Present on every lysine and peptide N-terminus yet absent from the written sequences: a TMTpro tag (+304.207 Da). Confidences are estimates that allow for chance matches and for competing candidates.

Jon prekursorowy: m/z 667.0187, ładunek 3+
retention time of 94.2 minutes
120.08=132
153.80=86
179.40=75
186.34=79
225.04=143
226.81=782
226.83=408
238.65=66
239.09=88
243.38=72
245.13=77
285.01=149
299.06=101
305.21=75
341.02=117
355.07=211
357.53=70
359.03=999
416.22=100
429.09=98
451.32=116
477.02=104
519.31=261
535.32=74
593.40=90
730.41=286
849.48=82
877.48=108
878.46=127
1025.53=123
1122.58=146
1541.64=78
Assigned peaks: 120.08 = Imm-F; 245.13 = y2-NH3; 305.21 = tag ion; 416.22 = y4; 519.31 = b2; 730.41 = b4; 849.48 = a5; 877.48 = b5; 878.46 = y8; 1025.53 = y9; 1122.58 = y10
Top hit: VDPNFPFAMLFPGSR
Reliability: very likely
Modifications: only the fixed ones; Chemical formula: C88[13C]7H140N20[15N]2O23S; Monoisotopic mass: 1998.0358 Da; Share of listed intensity explained: 27%; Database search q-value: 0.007; Observed mass: 1998.034 Da; Stretches of unproven order: V1-D2, P3-N4, A8-F11, P12-R15

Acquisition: Digest: trypsin. Source instrument: Orbitrap Fusion Lumos.